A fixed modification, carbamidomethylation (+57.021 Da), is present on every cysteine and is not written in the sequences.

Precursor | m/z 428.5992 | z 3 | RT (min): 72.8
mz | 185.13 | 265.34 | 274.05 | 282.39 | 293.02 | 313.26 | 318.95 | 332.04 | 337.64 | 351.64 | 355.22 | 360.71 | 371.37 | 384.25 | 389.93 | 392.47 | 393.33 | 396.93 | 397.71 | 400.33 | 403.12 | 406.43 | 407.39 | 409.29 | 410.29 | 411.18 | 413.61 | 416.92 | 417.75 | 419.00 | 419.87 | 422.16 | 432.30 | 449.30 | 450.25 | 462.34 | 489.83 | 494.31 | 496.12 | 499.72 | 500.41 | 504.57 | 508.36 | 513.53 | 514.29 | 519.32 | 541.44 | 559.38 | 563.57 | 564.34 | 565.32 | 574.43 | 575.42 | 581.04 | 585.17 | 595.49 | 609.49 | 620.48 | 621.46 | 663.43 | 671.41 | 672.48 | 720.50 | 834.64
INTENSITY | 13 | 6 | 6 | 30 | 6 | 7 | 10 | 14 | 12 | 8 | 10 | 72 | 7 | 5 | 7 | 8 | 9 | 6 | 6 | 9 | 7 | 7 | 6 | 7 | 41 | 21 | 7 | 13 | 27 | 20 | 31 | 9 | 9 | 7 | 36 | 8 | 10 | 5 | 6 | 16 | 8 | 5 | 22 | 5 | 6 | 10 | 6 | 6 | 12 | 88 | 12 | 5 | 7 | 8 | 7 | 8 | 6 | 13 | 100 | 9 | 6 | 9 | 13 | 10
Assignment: R[+10.0083]LIDIVNPTPK[+8.0142]
Assignment confidence: confident
Modifications: a heavy SILAC label on R1 and a heavy SILAC label on K11 | Precursor error: +2.3 ppm | Explained intensity: 47% | Backbone bonds with an ion: 6 of 10 | Protein's organism: Staphylococcus aureus
Identified fragments: y4 at 450.25, y5 at 564.34, y5++ at 282.39, y6 at 663.43, y10++ at 559.38, b3 at 393.33, b4 at 508.36, b5 at 621.46, b6 at 720.50, b6++ at 360.71, b7 at 834.64, b7++ at 417.75, y4-H2O at 432.30

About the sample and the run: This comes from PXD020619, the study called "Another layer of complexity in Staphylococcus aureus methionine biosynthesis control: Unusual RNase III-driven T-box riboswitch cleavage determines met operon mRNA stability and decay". Taxonomy: Staphylococcus aureus subsp. aureus str. Newman. Digestion was done with trypsin. Fragment ions were generated by CID. Fragments were measured at unit resolution, so match them within 0.5 m/z.